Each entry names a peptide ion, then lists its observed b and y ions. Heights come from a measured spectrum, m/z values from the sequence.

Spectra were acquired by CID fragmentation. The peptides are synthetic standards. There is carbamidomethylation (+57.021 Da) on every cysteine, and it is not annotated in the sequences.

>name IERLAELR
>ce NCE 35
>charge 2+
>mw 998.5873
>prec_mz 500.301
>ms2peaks
[175.119]=10 "y1", [243.134]=2 "b2",
[288.203]=90 "y2", [292.182]=1 "b5²⁺",
[301.187]=1 "y5²⁺", [356.703]=1 "b6²⁺",
[379.238]=27 "y6²⁺", [399.235]=6 "b3",
[413.245]=1 "b7²⁺", [417.246]=2 "y3",
[443.759]=2 "y7²⁺", [488.283]=6 "y4",
[512.319]=1 "b4", [583.356]=9 "b5",
[601.367]=12 "y5", [712.399]=100 "b6",
[757.468]=1 "y6", [825.483]=11 "b7",
[886.510]=1 "y7"

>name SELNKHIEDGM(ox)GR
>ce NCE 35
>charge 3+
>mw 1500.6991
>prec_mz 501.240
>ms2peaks
[175.119]=2 "y1", [190.092]=1 "y3²⁺",
[217.082]=19 "b2", [232.140]=2 "y2",
[276.116]=2 "y5²⁺", [330.166]=3 "b3",
[340.637]=2 "y6²⁺", [355.185]=9 "b6²⁺",
[379.176]=4 "y3", [397.179]=7 "y7²⁺",
[411.727]=23 "b7²⁺", [436.197]=29 "y4",
[444.209]=33 "b4", [465.709]=18 "y8²⁺",
[476.248]=44 "b8²⁺", [529.756]=6 "y9²⁺",
[533.762]=36 "b9²⁺", [551.224]=44 "y5",
[562.273]=2 "b10²⁺", [572.304]=3 "b5",
[586.777]=32 "y10²⁺", [635.790]=4 "b11²⁺",
[643.320]=100 "y11²⁺", [664.301]=2 "b12²⁺",
[680.267]=38 "y6", [707.841]=2 "y12²⁺",
[709.363]=11 "b6", [793.351]=7 "y7",
[822.447]=2 "b7", [930.410]=4 "y8",
[951.489]=1 "b8", [1058.505]=1 "y9",
[1172.548]=1 "y10"

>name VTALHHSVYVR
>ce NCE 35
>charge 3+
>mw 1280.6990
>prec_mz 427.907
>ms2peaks
[175.119]=1 "y1", [201.123]=12 "b2",
[219.129]=1 "y3²⁺", [268.663]=1 "y4²⁺",
[272.160]=1 "b3", [274.187]=1 "y2",
[312.179]=1 "y5²⁺", [330.185]=2 "b6²⁺",
[373.701]=3 "b7²⁺", [380.709]=8 "y6²⁺",
[385.245]=3 "b4", [437.251]=7 "y3",
[449.238]=11 "y7²⁺", [505.780]=16 "y8²⁺",
[522.303]=1 "b5", [536.319]=3 "y4",
[541.299]=94 "y9²⁺", [554.301]=1 "b10²⁺",
[591.823]=100 "y10²⁺", [623.351]=5 "y5",
[659.362]=2 "b6", [746.394]=1 "b7",
[760.410]=4 "y6", [845.463]=1 "b8",
[897.469]=1 "y7", [1008.526]=1 "b9"

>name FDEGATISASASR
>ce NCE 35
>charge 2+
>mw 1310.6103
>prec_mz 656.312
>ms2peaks
[262.151]=3 "y2", [263.103]=8 "b2",
[333.188]=5 "y3", [346.190]=1 "y7²⁺",
[392.145]=6 "b3", [396.714]=1 "y8²⁺",
[420.220]=18 "y4", [432.233]=1 "y9²⁺",
[449.167]=3 "b4", [460.743]=1 "y10²⁺",
[491.257]=23 "y5", [520.204]=13 "b5",
[525.265]=6 "y11²⁺", [578.289]=100 "y6",
[582.778]=2 "y12²⁺", [621.251]=10 "b6",
[691.373]=39 "y7", [734.336]=20 "b7",
[792.421]=68 "y8", [821.368]=5 "b8",
[863.458]=10 "y9", [892.405]=4 "b9",
[920.480]=26 "y10", [979.437]=2 "b10",
[1049.522]=10 "y11", [1050.474]=5 "b11",
[1137.506]=1 "b12", [1164.549]=1 "y12"

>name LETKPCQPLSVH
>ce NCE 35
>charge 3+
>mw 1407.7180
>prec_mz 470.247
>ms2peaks
[156.077]=4 "y1", [171.592]=1 "y3²⁺",
[228.134]=1 "y4²⁺", [236.642]=1 "b4²⁺",
[243.134]=33 "b2", [255.145]=1 "y2",
[276.661]=10 "y5²⁺", [285.168]=1 "b5²⁺",
[340.690]=1 "y6²⁺", [342.177]=3 "y3",
[344.182]=2 "b3", [365.184]=3 "b6²⁺",
[420.705]=23 "y7²⁺", [429.213]=9 "b7²⁺",
[455.261]=4 "y4", [469.232]=1 "y8²⁺",
[472.277]=1 "b4", [477.739]=1 "b8²⁺",
[552.314]=38 "y5", [569.329]=1 "b5",
[577.797]=1 "b10²⁺", [583.803]=100 "y10²⁺",
[627.332]=1 "b11²⁺", [648.324]=23 "y11²⁺",
[680.373]=1 "y6", [729.360]=2 "b6",
[840.403]=1 "y7", [857.419]=3 "b7",
[937.456]=7 "y8", [954.471]=1 "b8",
[1065.551]=1 "y9", [1067.555]=1 "b9",
[1154.587]=1 "b10"

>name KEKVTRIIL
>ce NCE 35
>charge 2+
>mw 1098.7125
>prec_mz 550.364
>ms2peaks
[243.158]=1 "b4²⁺", [245.186]=3 "y2",
[258.145]=5 "b2", [308.213]=1 "y5²⁺",
[358.270]=1 "y3", [371.732]=3 "b6²⁺",
[386.240]=5 "b3", [421.795]=10 "y7²⁺",
[428.274]=9 "b7²⁺", [484.816]=100 "b8²⁺",
[485.308]=100 "b4", [486.316]=17 "y8²⁺",
[514.371]=5 "y4", [586.356]=1 "b5",
[615.419]=23 "y5", [714.487]=25 "y6",
[742.457]=2 "b6", [842.582]=33 "y7",
[855.541]=4 "b7", [968.625]=1 "b8",
[971.625]=30 "y8"

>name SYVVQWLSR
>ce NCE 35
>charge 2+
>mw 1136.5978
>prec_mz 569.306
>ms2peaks
[175.119]=5 "y1", [251.103]=55 "b2",
[262.151]=60 "y2", [345.190]=3 "y5²⁺",
[350.171]=63 "b3", [375.235]=23 "y3",
[394.724]=1 "y6²⁺", [444.259]=17 "y7²⁺",
[449.239]=37 "b4", [525.790]=2 "y8²⁺",
[561.314]=64 "y4", [577.298]=5 "b5",
[689.373]=85 "y5", [763.377]=15 "b6",
[788.441]=100 "y6", [876.461]=47 "b7",
[887.510]=84 "y7", [963.493]=10 "b8",
[1050.573]=1 "y8"

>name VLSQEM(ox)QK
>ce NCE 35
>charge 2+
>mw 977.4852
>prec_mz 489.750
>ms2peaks
[147.113]=1 "y1", [213.160]=22 "b2",
[275.171]=1 "y2", [276.128]=1 "y4²⁺",
[300.192]=3 "b3", [340.158]=1 "y5²⁺",
[383.674]=21 "y6²⁺", [422.207]=6 "y3",
[428.250]=3 "b4", [440.216]=12 "y7²⁺",
[551.249]=8 "y4", [557.293]=3 "b5",
[679.308]=7 "y5", [704.328]=2 "b6",
[766.340]=100 "y6", [832.387]=3 "b7",
[879.424]=4 "y7"

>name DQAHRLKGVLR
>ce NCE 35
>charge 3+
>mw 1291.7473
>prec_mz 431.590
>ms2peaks
[175.119]=4 "y1", [194.139]=1 "y3²⁺",
[244.093]=17 "b2", [286.698]=1 "y5²⁺",
[288.203]=1 "y2", [304.649]=5 "b5²⁺",
[315.130]=4 "b3", [343.240]=2 "y6²⁺",
[361.191]=3 "b6²⁺", [421.290]=16 "y7²⁺",
[425.238]=13 "b7²⁺", [444.293]=35 "y4",
[452.189]=2 "b4", [453.749]=1 "b8²⁺",
[489.820]=41 "y8²⁺", [503.283]=3 "b9²⁺",
[525.338]=100 "y9²⁺", [559.825]=5 "b10²⁺",
[572.388]=7 "y5", [589.367]=1 "y10²⁺",
[608.290]=3 "b5", [685.472]=3 "y6",
[721.374]=3 "b6", [841.573]=1 "y7",
[849.469]=1 "b7"